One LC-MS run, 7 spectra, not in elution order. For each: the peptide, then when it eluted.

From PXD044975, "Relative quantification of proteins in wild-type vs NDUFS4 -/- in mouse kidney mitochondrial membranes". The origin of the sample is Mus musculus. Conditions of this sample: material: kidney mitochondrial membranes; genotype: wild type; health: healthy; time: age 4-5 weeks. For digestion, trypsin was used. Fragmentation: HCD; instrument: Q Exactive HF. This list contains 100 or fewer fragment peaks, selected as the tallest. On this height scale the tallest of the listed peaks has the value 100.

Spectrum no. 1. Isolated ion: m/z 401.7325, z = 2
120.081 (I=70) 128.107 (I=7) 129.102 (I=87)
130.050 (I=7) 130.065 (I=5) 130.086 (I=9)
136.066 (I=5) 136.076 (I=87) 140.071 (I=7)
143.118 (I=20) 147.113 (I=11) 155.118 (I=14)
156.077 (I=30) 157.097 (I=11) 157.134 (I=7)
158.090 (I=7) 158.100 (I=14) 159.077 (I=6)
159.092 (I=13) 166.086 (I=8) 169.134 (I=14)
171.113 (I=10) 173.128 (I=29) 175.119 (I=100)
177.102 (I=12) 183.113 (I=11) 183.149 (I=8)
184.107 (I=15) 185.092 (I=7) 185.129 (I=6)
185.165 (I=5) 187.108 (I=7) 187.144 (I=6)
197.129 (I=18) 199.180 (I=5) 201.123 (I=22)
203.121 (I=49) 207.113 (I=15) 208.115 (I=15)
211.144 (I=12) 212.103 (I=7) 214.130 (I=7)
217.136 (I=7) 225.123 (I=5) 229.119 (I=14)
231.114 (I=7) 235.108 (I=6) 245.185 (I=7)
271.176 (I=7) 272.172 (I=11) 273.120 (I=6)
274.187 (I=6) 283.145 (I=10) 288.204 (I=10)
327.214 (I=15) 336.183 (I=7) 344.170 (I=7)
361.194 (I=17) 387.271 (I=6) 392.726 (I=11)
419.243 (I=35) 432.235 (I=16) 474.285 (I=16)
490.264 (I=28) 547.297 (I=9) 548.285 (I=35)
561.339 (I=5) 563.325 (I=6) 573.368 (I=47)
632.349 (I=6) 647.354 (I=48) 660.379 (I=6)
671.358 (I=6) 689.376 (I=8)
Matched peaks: 175.12 -> y1, 361.19 -> y2, 432.24 -> y3, 632.35 -> y5, 689.38 -> y6, 171.11 -> b2, 158.09 -> y1-17, 344.17 -> y2-17, 671.36 -> y6-18, 336.18 -> y6-18^2, 143.12 -> a2, 392.73 -> p-18^2, 159.09 -> W immonium
Proposed sequence: LGTVAWR
Reliability: high, 95%
Not ruled out: nothing close
RT: 27.8 min

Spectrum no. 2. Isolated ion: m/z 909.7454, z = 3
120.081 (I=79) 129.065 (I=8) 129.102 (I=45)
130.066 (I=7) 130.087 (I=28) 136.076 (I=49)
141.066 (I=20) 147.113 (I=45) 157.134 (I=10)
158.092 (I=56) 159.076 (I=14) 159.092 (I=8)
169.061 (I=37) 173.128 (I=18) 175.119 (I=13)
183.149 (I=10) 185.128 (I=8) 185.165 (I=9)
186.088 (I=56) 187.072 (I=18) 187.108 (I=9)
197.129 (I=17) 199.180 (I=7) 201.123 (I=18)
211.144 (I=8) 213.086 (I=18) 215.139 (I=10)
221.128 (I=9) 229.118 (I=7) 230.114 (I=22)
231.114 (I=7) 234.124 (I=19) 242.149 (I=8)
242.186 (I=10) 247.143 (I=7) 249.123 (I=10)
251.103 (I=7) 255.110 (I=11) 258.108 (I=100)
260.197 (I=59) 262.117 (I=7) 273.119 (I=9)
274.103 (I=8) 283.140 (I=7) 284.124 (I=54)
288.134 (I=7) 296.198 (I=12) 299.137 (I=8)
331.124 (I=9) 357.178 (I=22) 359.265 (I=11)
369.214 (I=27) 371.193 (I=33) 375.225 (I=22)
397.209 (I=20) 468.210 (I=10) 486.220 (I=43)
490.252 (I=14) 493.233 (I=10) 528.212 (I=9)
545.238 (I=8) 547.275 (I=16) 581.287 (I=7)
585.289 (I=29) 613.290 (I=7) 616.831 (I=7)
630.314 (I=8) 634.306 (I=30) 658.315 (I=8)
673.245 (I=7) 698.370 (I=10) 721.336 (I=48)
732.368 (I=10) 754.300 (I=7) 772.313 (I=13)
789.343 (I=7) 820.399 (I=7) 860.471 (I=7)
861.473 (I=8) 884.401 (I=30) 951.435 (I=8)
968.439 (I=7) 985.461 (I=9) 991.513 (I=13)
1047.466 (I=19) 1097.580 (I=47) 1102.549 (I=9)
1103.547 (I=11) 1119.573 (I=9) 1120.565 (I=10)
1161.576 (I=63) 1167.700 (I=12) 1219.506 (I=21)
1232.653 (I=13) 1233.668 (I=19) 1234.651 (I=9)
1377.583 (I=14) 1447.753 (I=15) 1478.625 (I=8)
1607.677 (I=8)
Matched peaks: 147.11 -> y1, 260.20 -> y2, 375.23 -> y3, 490.25 -> y4, 547.28 -> y5, 634.31 -> y6, 721.34 -> y7, 884.40 -> y8, 1047.47 -> y9, 1219.51 -> y11, 1377.58 -> y13, 1478.63 -> y14, 186.09 -> b2, 273.12 -> b3, 789.34 -> b8, 1102.55 -> b11, 129.10 -> y1-18, 130.09 -> y1-17, 242.19 -> y2-18, 1607.68 -> y15-18, 169.06 -> b2-17, 255.11 -> b3-18, 673.25 -> b7-17, 772.31 -> b8-17, 985.46 -> b10-18, 158.09 -> a2, 274.10 -> int(TGD), 331.12 -> int(TDN), 120.08 -> F immonium, 136.08 -> Y immonium, 1103.55 -> b11 iso1
Proposed sequence: NASTDNSVITVFTGTGDYYSSGN[Deamidated]DLK
Reliability: very high, 99%
Not ruled out: nothing close
RT: 55.1 min

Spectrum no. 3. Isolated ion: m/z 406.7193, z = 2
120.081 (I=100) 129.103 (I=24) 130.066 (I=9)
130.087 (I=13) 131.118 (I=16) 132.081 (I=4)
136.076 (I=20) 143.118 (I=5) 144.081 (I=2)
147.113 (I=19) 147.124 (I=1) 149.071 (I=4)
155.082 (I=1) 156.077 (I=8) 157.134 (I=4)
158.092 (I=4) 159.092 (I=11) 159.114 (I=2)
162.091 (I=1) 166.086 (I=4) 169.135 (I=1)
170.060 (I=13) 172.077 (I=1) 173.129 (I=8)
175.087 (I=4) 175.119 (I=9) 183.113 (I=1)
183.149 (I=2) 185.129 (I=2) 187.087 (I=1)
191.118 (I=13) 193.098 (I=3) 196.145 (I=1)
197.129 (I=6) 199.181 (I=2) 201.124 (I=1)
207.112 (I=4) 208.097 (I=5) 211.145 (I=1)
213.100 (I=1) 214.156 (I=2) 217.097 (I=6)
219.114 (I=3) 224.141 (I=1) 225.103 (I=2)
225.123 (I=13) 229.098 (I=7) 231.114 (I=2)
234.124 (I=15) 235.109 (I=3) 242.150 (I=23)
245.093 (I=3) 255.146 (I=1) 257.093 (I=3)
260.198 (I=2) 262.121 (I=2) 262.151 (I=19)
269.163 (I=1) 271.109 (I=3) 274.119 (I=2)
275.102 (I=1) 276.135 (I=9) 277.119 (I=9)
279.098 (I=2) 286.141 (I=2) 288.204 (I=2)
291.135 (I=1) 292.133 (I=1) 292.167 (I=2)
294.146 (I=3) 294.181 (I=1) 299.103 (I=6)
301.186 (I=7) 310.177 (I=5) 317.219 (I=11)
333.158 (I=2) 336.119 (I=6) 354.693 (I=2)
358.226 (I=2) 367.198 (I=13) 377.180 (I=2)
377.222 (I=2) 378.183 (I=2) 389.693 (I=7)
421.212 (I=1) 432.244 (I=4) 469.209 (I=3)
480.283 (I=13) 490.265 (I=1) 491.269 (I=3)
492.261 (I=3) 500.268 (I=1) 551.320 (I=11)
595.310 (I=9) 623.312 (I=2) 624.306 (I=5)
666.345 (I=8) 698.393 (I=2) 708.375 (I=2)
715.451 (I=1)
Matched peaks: 147.11 -> y1, 310.18 -> y2, 367.20 -> y3, 480.28 -> y4, 551.32 -> y5, 698.39 -> y6, 262.12 -> b2, 333.16 -> b3, 129.10 -> y1-18, 130.09 -> y1-17, 292.17 -> y2-18, 245.09 -> b2-17, 234.12 -> a2, 242.15 -> int(ALG), 120.08 -> F immonium, 136.08 -> Y immonium
Proposed sequence: NFALGYK
Reliability: very high, 99%
Not ruled out: nothing close
RT: 28.9 min

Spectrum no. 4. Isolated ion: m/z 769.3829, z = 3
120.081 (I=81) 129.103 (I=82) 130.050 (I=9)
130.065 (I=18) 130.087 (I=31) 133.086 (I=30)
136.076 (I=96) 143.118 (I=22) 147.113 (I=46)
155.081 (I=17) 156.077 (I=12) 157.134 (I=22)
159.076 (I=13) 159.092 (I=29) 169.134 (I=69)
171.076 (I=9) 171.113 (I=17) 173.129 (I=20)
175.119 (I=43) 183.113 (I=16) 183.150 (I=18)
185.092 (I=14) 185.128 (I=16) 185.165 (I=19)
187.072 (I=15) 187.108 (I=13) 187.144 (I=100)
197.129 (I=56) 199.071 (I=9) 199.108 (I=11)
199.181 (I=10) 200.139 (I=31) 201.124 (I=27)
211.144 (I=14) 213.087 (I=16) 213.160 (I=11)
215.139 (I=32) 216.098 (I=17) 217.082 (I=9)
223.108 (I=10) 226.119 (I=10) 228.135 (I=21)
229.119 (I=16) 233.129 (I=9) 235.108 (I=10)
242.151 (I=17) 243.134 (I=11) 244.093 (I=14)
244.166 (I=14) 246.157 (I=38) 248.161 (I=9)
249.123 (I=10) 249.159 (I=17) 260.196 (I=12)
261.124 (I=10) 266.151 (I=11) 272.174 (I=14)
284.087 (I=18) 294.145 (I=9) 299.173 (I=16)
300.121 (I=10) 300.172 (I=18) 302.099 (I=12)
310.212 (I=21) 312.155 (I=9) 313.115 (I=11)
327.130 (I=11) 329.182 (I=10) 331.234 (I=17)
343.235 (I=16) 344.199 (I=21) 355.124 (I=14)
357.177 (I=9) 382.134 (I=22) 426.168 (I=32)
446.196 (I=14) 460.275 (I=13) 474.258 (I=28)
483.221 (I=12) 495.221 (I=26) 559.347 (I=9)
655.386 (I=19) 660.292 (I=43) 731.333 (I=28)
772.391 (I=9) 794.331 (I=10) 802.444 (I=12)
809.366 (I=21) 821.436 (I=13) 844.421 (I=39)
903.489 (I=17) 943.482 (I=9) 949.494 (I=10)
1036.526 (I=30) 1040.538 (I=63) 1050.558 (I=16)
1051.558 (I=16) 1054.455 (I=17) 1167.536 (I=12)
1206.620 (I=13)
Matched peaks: 175.12 -> y1, 246.16 -> y2, 660.29 -> y6, 731.33 -> y7, 844.42 -> y8, 943.48 -> y9, 1040.54 -> y10, 382.13 -> b3, 495.22 -> b4, 794.33 -> b7, 446.20 -> b8^2, 1054.46 -> b9, 1167.54 -> b10, 217.08 -> a2, 300.12 -> int(PDS), 302.10 -> int(DDA), 310.21 -> int(LVP), 136.08 -> Y immonium
Proposed sequence: DEHIPDSPYLVPVIAPSDDAR
Reliability: very high, 99%
Not ruled out: nothing close
RT: 49.3 min

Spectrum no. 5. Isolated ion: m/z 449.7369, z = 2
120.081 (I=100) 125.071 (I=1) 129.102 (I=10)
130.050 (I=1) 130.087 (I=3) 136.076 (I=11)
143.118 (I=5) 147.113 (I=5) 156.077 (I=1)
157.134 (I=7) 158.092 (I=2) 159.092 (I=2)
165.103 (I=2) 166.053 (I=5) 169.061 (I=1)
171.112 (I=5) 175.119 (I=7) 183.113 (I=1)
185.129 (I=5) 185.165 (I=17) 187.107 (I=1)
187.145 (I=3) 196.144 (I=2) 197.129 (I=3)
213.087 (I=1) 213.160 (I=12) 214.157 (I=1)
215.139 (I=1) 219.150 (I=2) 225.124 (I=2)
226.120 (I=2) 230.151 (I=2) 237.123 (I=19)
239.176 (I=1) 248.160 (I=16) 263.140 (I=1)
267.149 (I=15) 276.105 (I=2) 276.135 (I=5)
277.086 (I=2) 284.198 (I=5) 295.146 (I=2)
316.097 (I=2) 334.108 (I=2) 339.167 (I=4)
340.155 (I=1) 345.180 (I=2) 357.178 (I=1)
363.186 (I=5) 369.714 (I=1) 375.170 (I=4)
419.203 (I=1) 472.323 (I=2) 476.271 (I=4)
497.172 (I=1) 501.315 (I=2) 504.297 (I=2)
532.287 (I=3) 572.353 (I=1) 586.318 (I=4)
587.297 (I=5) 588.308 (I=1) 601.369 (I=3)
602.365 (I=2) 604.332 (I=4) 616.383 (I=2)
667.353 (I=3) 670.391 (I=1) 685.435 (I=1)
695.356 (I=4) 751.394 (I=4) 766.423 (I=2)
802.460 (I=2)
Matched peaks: 147.11 -> y1, 248.16 -> y2, 363.19 -> y3, 476.27 -> y4, 604.33 -> y5, 751.39 -> y6, 295.15 -> b2, 129.10 -> y1-18, 130.09 -> y1-17, 230.15 -> y2-18, 345.18 -> y3-18, 586.32 -> y5-18, 587.30 -> y5-17, 267.15 -> a2, 276.14 -> int(FQ), 357.18 -> int(QID), 120.08 -> F immonium
Proposed sequence: FFQIDTK
Reliability: very high, 99%
Not ruled out: nothing close
RT: 32.5 min

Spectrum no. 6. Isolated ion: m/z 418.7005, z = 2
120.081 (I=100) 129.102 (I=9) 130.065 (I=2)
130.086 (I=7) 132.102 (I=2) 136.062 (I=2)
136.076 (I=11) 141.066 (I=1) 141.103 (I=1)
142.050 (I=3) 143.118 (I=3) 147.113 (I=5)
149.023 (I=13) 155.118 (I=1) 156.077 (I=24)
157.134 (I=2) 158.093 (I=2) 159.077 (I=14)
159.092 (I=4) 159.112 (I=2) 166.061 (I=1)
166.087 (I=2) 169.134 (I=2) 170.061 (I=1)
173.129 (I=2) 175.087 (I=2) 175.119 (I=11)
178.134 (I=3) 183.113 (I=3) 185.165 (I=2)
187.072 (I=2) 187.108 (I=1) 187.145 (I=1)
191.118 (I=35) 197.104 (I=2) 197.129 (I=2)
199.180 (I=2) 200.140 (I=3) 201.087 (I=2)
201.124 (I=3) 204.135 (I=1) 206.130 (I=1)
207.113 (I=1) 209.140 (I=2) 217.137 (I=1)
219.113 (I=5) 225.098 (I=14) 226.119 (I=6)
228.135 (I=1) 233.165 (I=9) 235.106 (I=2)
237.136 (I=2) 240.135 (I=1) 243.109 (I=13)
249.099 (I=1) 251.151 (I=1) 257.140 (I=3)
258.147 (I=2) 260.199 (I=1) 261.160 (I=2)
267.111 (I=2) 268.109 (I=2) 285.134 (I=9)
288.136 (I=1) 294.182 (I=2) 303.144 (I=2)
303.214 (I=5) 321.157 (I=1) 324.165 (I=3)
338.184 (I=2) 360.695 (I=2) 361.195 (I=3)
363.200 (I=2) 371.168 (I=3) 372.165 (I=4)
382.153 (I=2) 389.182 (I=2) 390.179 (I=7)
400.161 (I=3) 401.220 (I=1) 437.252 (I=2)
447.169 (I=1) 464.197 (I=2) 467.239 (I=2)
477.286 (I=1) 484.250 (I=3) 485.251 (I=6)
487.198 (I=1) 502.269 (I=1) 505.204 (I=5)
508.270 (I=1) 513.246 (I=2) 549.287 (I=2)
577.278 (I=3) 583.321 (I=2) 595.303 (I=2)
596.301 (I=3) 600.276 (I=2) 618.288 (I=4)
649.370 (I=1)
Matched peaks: 243.11 -> y2, 390.18 -> y3, 505.20 -> y4, 618.29 -> y5, 219.11 -> b2, 225.10 -> y2-18, 372.17 -> y3-18, 487.20 -> y4-18, 600.28 -> y5-18, 191.12 -> a2, 233.17 -> int(FL-28), 257.14 -> int(FH-28), 261.16 -> int(FL), 285.13 -> int(FH), 400.16 -> int(DFH), 513.25 -> int(LDFH), 120.08 -> F immonium
Proposed sequence: AFLDFHS
Reliability: high, 90%
Not ruled out: nothing close
RT: 40.0 min

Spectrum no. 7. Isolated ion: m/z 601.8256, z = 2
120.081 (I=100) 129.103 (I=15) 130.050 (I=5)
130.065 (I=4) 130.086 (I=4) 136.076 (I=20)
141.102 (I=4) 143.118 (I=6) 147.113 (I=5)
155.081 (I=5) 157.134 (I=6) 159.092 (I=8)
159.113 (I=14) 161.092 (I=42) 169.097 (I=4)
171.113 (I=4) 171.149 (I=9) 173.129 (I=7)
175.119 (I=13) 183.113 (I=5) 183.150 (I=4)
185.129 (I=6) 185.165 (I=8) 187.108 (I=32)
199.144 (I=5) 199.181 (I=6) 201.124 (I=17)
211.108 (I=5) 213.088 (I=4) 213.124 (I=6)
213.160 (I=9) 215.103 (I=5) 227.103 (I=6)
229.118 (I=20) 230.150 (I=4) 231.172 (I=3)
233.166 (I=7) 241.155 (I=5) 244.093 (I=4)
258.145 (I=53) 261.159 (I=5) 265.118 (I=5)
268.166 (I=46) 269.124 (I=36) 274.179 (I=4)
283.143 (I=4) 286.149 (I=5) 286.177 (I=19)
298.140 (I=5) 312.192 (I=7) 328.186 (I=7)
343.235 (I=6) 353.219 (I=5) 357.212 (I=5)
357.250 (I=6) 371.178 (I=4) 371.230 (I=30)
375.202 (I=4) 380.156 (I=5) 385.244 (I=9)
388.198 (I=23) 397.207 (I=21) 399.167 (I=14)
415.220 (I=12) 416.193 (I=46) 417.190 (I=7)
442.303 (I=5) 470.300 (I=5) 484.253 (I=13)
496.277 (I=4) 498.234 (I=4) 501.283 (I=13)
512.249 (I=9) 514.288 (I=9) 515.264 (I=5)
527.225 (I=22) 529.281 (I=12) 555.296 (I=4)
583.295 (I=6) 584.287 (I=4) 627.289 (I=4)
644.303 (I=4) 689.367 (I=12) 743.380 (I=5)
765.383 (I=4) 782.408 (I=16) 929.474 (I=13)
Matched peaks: 161.09 -> y2, 274.18 -> y3, 689.37 -> y7, 187.11 -> b2, 286.18 -> b3, 385.24 -> b4, 514.29 -> b5, 782.41 -> b8, 929.47 -> b9, 169.10 -> b2-18, 268.17 -> b3-18, 496.28 -> b5-18, 765.38 -> b8-17, 159.11 -> a2, 357.25 -> a4, 269.12 -> int(PGN), 328.19 -> int(VVE), 375.20 -> int(NFI), 415.22 -> int(SVVE), 416.19 -> int(PGNF), 529.28 -> int(PGNFI), 120.08 -> F immonium
Proposed sequence: VSVVEPGNFIAA
Reliability: very high, 99%
Not ruled out: nothing close
RT: 49.1 min